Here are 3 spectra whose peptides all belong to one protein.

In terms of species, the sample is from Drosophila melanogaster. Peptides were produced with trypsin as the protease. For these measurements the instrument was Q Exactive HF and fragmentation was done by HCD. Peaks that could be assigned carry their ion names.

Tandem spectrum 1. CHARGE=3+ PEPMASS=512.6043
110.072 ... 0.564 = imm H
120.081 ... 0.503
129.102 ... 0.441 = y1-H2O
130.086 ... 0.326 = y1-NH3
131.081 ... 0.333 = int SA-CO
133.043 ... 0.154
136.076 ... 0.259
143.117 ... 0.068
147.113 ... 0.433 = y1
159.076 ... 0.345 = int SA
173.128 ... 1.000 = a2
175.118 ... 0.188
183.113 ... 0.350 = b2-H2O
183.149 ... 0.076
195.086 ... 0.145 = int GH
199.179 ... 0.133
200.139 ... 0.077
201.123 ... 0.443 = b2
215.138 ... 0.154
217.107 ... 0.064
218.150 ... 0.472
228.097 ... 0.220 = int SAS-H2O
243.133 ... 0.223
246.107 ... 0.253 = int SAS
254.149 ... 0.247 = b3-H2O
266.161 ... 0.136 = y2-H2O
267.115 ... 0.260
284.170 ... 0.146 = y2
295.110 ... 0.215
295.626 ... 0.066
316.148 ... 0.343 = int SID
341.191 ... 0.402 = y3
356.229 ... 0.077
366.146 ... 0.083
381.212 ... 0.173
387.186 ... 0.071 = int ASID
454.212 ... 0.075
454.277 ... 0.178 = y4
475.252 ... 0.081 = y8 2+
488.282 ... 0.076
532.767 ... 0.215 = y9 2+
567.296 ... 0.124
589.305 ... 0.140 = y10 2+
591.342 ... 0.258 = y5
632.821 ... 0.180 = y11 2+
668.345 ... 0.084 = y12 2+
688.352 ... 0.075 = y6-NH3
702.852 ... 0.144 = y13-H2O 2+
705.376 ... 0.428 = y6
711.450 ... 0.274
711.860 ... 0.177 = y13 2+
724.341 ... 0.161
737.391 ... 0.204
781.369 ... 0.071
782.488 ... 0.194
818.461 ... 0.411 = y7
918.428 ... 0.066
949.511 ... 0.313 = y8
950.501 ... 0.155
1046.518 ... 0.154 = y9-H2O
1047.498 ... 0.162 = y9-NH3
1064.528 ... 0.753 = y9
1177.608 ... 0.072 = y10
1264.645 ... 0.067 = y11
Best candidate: ISASIDMLNHLGHK
ID confidence: confident

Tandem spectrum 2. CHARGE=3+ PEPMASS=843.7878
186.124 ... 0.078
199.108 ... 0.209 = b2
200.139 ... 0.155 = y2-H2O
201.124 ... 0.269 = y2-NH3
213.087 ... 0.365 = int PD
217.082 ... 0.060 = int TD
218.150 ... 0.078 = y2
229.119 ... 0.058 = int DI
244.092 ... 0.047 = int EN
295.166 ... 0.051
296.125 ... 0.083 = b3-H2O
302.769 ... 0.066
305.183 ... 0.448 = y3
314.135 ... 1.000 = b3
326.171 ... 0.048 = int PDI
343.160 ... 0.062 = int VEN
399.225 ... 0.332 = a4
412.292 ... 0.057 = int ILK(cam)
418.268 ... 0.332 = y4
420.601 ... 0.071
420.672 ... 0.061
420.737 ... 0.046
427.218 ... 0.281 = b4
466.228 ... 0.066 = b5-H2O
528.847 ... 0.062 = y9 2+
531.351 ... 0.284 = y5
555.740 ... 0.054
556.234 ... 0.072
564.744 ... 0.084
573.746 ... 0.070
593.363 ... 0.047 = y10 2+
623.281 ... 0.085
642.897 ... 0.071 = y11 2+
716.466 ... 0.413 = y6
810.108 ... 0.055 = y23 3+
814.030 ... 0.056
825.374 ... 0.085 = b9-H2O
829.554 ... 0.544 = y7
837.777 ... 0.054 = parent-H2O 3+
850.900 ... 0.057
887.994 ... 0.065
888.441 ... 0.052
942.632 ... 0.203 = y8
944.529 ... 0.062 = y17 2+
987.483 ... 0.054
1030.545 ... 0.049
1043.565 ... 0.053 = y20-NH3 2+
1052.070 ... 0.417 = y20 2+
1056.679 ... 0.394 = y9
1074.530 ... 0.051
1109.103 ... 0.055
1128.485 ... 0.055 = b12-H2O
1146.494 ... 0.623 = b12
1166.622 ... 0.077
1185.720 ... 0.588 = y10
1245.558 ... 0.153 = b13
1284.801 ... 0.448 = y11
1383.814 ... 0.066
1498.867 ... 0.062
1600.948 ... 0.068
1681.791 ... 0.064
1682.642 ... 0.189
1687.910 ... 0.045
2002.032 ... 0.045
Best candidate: TPDIGGTNSSTDVVENILK(cam)ILSAK
ID confidence: probable

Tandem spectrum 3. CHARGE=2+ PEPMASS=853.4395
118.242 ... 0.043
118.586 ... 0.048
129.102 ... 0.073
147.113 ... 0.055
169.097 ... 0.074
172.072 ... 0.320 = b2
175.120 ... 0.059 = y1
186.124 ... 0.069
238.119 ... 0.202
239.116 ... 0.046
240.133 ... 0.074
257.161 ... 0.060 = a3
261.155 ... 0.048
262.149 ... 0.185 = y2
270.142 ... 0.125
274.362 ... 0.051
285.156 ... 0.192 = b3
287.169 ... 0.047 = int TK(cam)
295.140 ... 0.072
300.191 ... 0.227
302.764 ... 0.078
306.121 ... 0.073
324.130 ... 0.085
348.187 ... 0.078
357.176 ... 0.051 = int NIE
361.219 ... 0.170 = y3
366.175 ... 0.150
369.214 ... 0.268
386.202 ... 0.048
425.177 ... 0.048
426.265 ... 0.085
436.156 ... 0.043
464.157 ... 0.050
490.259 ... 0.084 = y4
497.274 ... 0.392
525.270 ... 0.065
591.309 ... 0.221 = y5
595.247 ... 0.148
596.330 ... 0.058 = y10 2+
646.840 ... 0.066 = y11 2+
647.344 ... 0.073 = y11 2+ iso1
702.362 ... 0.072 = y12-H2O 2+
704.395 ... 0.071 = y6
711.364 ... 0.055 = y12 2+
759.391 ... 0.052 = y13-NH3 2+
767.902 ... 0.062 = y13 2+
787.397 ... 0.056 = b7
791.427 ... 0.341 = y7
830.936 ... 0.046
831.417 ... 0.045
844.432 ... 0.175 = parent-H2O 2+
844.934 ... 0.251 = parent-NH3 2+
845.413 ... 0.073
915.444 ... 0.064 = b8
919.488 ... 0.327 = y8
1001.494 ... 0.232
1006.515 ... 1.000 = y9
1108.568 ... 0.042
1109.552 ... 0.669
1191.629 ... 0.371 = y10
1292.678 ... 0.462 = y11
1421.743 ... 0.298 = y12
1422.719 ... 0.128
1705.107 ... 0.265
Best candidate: GNIETK(cam)SQSLTEVSR
ID confidence: probable

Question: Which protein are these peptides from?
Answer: Isocitrate dehydrogenase (NAD(+)) 3 non-catalytic subunit gamma, isoform A (Idh3g, Q8MT18).

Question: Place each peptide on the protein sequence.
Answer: GNIETKSQSLTEVSR (120-134), ISASIDMLNHLGHK (332-345), TPDIGGTNSSTDVVENILKILSAK (366-389).

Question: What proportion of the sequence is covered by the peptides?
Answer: 53 of 402 residues; coverage 13%.